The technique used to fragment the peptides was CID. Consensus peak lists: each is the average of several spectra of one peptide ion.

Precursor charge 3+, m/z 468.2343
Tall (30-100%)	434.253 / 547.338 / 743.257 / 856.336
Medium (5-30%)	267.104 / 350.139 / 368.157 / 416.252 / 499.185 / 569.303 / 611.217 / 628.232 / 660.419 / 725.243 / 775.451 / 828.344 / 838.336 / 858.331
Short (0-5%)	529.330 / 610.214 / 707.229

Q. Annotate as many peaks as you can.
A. 434.253 = y4, 547.338 = y5 +L, 660.419 = y6 +I, 775.451 = y7 +D, 267.104 = b2 +EH, 368.157 = b3 +T, 499.185 = b4 +M, 628.232 = b5 +E, 743.257 = b6 +D, 856.336 = b7 +I, 416.252 = y4-H2O, 529.330 = y5-H2O, 350.139 = b3-H2O, 610.214 = b5-H2O, 725.243 = b6-H2O, 838.336 = b7-H2O, 828.344 = a7

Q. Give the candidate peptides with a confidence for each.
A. EHTMEDILSSLK
Confidence in the match: high
Also possible: nothing close

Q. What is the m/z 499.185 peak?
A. The ion observed at m/z 499.185 is b4. It represents the first 4 residues (EHTM), charge 1+.